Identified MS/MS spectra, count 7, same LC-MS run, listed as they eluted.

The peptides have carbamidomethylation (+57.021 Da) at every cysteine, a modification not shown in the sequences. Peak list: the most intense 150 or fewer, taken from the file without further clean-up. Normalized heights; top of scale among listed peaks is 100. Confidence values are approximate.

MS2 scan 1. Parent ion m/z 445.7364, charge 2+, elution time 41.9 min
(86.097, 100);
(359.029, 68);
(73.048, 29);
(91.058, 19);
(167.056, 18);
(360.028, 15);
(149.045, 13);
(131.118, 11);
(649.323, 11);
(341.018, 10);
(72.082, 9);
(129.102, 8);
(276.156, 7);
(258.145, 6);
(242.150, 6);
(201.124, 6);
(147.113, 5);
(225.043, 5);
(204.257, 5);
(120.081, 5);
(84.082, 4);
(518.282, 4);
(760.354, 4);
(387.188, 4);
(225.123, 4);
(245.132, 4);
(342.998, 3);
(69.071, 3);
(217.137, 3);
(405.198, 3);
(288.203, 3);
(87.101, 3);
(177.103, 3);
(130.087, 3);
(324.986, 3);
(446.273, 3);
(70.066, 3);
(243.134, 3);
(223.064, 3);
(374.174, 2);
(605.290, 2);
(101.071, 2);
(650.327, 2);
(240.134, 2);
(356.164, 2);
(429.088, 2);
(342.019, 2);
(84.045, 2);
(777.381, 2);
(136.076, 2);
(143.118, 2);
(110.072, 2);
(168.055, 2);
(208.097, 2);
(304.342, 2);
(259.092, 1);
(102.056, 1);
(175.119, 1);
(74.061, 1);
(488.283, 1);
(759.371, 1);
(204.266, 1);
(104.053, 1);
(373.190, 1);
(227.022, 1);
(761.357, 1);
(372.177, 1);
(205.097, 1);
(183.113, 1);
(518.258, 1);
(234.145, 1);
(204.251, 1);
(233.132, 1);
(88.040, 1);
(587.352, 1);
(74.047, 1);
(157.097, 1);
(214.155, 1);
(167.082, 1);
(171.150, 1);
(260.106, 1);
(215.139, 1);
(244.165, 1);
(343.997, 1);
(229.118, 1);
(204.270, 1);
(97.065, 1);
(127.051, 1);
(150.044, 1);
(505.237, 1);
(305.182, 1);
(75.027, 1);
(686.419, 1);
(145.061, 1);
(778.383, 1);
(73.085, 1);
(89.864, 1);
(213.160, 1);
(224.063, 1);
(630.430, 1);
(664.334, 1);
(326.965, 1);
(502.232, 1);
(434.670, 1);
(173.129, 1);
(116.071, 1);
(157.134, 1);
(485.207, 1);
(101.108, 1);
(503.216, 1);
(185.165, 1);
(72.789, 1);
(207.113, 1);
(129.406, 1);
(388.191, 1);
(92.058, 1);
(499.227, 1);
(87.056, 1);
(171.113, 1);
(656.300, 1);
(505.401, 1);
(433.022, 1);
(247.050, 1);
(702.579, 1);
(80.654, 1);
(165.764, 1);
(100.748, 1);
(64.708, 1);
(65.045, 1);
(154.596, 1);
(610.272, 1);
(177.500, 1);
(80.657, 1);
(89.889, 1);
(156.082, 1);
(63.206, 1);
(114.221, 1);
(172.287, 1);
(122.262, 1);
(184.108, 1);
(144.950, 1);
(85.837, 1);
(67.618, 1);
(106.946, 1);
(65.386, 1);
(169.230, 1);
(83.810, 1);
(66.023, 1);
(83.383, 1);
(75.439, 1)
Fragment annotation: imm. E-18 = 84.045, imm. K-17 = 84.082, imm. L/I = 86.097, imm. L/I 13C = 87.101, imm. Q = 101.071, imm. K = 101.108, imm. E = 102.056, imm. M = 104.053, y1-18 = 129.102, y1-17 = 130.087, y1 = 147.113, a2 = 214.155, b2-17 = 225.123, b2 = 242.150, y2-18 = 258.145, y2 = 276.156, b3-17 = 356.164, int(LEE) = 372.177, b3 = 373.190, int(MLE) = 374.174, y3-18 = 387.188, y3-18 13C = 388.191, y3 = 405.198, int(QMLE) = 502.232, int(MLEE) = 503.216, y4 = 518.282, y5 = 649.323, y5 13C = 650.327, y6-18 = 759.371, y6-17 = 760.354, y6-17 13C = 761.357, y6 = 777.381, y6 13C = 778.383
Hits:
1. IQMLEEK: very strong, 99%
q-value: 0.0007; Measured neutral mass: 889.458 Da; Residues the ladder does not order: none

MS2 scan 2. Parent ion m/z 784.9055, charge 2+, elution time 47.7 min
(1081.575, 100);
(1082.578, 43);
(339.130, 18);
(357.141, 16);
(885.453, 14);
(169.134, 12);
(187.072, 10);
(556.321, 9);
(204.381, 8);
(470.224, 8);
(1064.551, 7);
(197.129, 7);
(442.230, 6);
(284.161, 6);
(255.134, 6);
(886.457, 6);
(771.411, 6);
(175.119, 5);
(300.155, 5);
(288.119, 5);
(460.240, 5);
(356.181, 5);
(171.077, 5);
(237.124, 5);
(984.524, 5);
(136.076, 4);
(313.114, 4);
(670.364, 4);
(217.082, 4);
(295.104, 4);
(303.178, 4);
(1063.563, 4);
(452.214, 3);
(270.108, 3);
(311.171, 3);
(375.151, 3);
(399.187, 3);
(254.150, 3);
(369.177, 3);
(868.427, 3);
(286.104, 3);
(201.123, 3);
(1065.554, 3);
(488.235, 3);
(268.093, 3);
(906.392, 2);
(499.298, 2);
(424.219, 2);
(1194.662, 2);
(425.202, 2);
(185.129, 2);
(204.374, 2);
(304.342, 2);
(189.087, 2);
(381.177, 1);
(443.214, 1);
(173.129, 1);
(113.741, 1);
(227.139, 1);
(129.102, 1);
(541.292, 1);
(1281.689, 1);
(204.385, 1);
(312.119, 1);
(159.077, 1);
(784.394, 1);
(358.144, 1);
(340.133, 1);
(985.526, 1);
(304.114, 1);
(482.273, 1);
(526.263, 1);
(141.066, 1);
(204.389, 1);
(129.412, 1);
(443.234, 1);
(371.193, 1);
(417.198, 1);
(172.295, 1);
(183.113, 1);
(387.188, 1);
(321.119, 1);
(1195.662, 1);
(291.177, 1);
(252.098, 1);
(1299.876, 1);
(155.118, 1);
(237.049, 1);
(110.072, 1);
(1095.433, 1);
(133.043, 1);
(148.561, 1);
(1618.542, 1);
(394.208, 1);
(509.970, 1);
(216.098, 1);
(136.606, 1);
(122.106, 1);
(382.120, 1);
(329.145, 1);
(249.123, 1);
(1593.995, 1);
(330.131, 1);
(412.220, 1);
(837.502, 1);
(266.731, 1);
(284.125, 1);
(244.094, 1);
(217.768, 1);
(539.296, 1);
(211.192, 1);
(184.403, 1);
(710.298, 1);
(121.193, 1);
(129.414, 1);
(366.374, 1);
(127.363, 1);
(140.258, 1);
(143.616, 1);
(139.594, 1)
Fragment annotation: a2 = 159.077, int(PV-28) = 169.134, int(TS-18) = 171.077, int(SL-28) = 173.129, y1 = 175.119, int(SL-18) = 183.113, b2 = 187.072, int(TS) = 189.087, int(PV) = 197.129, int(SL) = 201.123, int(NT) = 216.098, int(DT) = 217.082, int(GPV) = 254.150, b3-18 = 270.108, int(DTS-18) = 286.104, b3 = 288.119, y2 = 303.178, int(DTS) = 304.114, int(PVN) = 311.171, b4-18 = 357.141, b4-18 13C = 358.144, b4 = 375.151, int(PVNT) = 412.220, int(DTSL) = 417.198, a5 = 460.240, b5-18 = 470.224, y4-17 = 482.273, b5 = 488.235, y4 = 499.298, int(PVNTN) = 526.263, y5-17 = 539.296, y10^2 = 541.292, y5 = 556.321, y6 = 670.364, y7 = 771.411, y8-17 = 868.427, y8 = 885.453, y8 13C = 886.457, y9 = 984.524, y9 13C = 985.526, y10-18 = 1063.563, y10-17 = 1064.551, y10-17 13C = 1065.554, y10 = 1081.575, y10 13C = 1082.578, y11 = 1194.662, y11 13C = 1195.662, y12 = 1281.689
Hits:
1. ADTSLPVNTNGPVQR: very strong, 99%
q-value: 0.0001; Measured neutral mass: 1567.796 Da; Residues the ladder does not order: A1-D2, P12-V13

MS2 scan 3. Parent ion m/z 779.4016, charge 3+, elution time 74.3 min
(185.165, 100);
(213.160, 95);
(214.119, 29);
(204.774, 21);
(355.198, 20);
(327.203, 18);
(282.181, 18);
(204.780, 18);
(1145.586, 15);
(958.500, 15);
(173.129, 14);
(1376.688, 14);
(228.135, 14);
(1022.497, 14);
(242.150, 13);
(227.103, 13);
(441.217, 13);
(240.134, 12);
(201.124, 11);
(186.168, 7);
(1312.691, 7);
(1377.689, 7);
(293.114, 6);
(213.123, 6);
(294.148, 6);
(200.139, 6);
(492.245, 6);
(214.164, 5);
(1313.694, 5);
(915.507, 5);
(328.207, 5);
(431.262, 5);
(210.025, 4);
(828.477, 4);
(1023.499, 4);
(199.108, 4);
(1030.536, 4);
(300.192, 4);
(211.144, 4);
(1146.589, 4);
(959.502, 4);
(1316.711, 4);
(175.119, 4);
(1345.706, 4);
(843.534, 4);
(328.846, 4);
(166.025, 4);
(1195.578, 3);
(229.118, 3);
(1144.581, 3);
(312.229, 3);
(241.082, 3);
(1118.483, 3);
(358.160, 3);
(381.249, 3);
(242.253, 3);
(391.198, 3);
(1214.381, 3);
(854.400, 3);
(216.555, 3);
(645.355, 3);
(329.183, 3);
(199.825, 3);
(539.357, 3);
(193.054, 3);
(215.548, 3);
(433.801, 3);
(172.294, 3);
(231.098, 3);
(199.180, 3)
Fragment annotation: a2 = 185.165, a2 13C = 186.168, b2 = 213.160, b2 13C = 214.164, y2 = 294.148, b3 = 312.229, int(LVN) = 327.203, int(LVN) 13C = 328.207, int(PEK) = 355.198, int(NLY) = 391.198, y3 = 441.217, y4-64 = 492.245, b5 = 539.357, y7 = 854.400, y9-64 = 958.500, y9-64 13C = 959.502, y9 = 1022.497, y9 13C = 1023.499, y12-64 = 1312.691, y12-64 13C = 1313.694, y12 = 1376.688, y12 13C = 1377.689
Hits:
1. VLVNLYEEPEKPANALDFM(ox)K: strong, 90%
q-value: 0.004; Measured neutral mass: 2335.183 Da; Residues the ladder does not order: V1-L2, N4-L5, Y6-E8, P9-K11, P12-A13, N14-D17, M19-K20

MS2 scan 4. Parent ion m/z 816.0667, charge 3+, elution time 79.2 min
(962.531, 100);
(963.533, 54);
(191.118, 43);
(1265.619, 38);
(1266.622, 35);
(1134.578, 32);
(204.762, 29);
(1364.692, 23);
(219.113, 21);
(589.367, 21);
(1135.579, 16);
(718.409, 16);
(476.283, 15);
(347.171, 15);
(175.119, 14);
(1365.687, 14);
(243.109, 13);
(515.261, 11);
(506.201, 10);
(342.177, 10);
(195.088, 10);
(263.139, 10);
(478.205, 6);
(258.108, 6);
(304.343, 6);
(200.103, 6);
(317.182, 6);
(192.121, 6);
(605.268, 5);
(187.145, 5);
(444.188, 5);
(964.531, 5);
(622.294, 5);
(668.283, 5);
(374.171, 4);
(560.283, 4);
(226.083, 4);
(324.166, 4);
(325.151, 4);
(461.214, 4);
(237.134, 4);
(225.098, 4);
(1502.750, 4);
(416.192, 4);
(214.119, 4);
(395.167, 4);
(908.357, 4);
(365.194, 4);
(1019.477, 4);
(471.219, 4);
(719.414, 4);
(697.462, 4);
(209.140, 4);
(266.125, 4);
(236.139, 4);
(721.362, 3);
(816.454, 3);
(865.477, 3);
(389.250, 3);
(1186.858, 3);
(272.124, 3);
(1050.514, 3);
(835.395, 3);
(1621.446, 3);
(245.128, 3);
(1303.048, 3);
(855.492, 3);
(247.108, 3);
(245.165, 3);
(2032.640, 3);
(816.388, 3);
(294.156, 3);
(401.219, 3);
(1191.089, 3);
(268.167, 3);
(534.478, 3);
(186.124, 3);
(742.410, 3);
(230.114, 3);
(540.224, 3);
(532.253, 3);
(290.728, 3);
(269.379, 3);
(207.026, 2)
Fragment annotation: y1 = 175.119, y3-18^2 = 186.124, a2 = 191.118, a2 13C = 192.121, int(GH) = 195.088, int(AQ) = 200.103, int(HV-28) = 209.140, int(NV) = 214.119, b2 = 219.113, int(QE-28) = 230.114, int(HV) = 237.134, int(QN) = 243.109, int(PF) = 245.128, int(QE) = 258.108, int(AGH) = 266.125, int(GHV) = 294.156, int(QNV) = 342.177, b3 = 347.171, int(AGHV) = 365.194, int(PFE) = 374.171, y3 = 389.250, int(EAGH) = 395.167, b4-17 = 444.188, b4 = 461.214, int(NVQE) = 471.219, y4 = 476.283, b5 = 560.283, y5 = 589.367, y6 = 718.409, y6 13C = 719.414, y7 = 865.477, y8 = 962.531, y8 13C = 963.533, y8 13C2 = 964.531, y19^2 = 1050.514, y10 = 1134.578, y10 13C = 1135.579, y11 = 1265.619, y11 13C = 1266.622, y12 = 1364.692, y12 13C = 1365.687
Hits:
1. FAQNVQEAGHVMGDPFEISTLR: very strong, 99%
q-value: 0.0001; Measured neutral mass: 2445.178 Da; Residues the ladder does not order: F1-A2, Q6-H10, G13-D14, T20-L21

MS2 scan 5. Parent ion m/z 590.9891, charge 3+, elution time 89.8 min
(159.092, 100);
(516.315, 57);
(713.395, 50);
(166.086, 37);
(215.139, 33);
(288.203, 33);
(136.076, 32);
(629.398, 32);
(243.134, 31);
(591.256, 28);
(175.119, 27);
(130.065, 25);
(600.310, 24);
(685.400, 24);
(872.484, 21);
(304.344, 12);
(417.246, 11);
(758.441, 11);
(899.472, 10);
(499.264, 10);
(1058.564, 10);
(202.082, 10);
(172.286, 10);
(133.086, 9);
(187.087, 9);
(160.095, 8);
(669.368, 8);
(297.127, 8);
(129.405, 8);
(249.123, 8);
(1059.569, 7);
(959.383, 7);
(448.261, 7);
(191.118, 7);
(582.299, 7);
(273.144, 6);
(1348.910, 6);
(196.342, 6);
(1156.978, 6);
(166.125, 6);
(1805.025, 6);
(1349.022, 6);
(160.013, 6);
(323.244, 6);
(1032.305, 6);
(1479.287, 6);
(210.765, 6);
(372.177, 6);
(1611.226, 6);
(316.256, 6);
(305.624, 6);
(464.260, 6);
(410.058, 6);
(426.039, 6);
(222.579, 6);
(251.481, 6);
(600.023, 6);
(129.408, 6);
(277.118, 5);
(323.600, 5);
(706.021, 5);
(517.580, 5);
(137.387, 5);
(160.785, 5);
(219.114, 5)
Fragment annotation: imm. W = 159.092, imm. W 13C = 160.095, y1 = 175.119, int(TL) = 215.139, int(EL) = 243.134, y2 = 288.203, y3 = 417.246, b4 = 499.264, y4 = 516.315, b5-18 = 582.299, b5 = 600.310, y5 = 629.398, a6 = 685.400, b6 = 713.395, y6 = 758.441, y7 = 872.484, b7 = 899.472, y8 = 1058.564, y8 13C = 1059.569
Hits:
1. RENVTLWNELVELR: very strong, 99%
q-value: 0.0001; Measured neutral mass: 1769.945 Da; Residues the ladder does not order: R1-V4

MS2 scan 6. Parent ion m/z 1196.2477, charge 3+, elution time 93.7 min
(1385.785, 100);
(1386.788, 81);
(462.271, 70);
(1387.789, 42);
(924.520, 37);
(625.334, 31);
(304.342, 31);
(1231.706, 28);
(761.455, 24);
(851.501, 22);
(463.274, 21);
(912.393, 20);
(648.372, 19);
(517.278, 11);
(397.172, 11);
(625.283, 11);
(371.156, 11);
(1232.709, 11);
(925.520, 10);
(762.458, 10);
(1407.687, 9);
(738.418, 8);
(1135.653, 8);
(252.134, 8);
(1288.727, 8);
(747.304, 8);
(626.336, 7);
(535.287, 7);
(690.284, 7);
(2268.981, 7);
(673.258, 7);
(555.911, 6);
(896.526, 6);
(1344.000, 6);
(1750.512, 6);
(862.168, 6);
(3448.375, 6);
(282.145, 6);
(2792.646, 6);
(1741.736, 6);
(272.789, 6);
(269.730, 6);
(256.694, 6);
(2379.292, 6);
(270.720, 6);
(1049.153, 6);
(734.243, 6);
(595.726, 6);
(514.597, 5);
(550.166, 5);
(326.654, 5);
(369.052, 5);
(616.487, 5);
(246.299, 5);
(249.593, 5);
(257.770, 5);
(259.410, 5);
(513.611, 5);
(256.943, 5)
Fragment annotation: int(GPP) = 252.134, int(PPS) = 282.145, int(PPSD) = 397.172, y4 = 462.271, y4 13C = 463.274, int(PGPPSV) = 535.287, int(PPSDEV) = 625.283, y5 = 625.334, y5 13C = 626.336, b7-17 = 673.258, b7 = 690.284, y6 = 738.418, b8 = 747.304, y7 = 851.501, y11 = 1231.706, y11 13C = 1232.709, y12 = 1288.727, y13 = 1385.785, y13 13C = 1386.788, y13 13C2 = 1387.789, b18-18 = 1741.736
Hits:
1. AFNNGGEGPPSDEVSAETIEAEPGPPSVIIYPFAK: strong, 90%
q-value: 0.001; Measured neutral mass: 3585.721 Da; Residues the ladder does not order: A1-E7, P9-E22, P25-V28, P32-K35

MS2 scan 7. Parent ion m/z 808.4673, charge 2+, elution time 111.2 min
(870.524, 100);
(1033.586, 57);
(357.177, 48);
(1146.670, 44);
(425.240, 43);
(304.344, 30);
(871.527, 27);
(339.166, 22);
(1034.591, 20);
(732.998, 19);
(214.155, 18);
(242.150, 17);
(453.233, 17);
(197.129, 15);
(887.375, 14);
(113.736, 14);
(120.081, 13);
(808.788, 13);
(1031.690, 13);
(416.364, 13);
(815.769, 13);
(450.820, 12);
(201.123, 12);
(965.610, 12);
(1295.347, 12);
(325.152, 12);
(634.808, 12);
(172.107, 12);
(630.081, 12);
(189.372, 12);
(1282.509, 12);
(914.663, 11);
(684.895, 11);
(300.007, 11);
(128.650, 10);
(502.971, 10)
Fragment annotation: a2 = 214.155, b2 = 242.150, b3-18 = 339.166, b3 = 357.177, b4-17 = 453.233, y8 = 870.524, y8 13C = 871.527, y9 = 1033.586, y9 13C = 1034.591, y10 = 1146.670
Hits:
1. QLDILYPMILAVAR: strong, 90%
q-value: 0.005; Measured neutral mass: 1614.920 Da; Residues the ladder does not order: Q1-L2, P7-R14

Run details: The protein sample was treated with trypsin for digestion. MS instrument: Q Exactive.